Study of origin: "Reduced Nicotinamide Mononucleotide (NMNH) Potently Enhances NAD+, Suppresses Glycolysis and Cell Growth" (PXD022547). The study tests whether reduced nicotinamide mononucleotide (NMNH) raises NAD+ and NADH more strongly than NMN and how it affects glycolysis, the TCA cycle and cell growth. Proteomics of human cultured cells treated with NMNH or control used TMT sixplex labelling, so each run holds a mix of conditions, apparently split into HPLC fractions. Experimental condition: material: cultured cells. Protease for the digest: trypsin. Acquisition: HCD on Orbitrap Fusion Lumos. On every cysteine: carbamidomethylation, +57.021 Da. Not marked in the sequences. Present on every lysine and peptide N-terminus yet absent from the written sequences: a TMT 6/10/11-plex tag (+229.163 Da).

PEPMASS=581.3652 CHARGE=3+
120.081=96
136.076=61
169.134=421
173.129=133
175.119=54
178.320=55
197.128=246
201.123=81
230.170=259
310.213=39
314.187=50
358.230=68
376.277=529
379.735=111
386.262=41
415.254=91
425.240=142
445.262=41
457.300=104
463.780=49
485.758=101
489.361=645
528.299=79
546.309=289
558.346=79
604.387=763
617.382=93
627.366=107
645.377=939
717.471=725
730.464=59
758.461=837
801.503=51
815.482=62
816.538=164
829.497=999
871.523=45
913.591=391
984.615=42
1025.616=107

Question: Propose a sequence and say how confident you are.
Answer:
#1 QSTVLAPVIDLK (high, 99%)

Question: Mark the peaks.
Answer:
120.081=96 n/a
136.076=61 n/a
169.134=421 int PV-CO
173.129=133 int TV-CO
175.119=54 n/a
178.320=55 n/a
197.128=246 int PV
201.123=81 int TV
230.170=259 intact tag
310.213=39 int PVI
314.187=50 n/a
358.230=68 b1
376.277=529 y1
379.735=111 n/a
386.262=41 n/a
415.254=91 n/a
425.240=142 int PVID
445.262=41 b2
457.300=104 y6 2+
463.780=49 n/a
485.758=101 n/a
489.361=645 y2
528.299=79 b3-H2O
546.309=289 b3
558.346=79 n/a
604.387=763 y3
617.382=93 a4
627.366=107 b4-H2O
645.377=939 b4
717.471=725 y4
730.464=59 a5
758.461=837 b5
801.503=51 a6
815.482=62 n/a
816.538=164 y5
829.497=999 b6
871.523=45 n/a
913.591=391 y6
984.615=42 n/a
1025.616=107 b8

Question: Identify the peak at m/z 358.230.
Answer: The ion b1 gives the peak at m/z 358.230; it corresponds to the first residue (Q), charge 1+.

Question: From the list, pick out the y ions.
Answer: y1, y2, y3, y4, y5 and y6.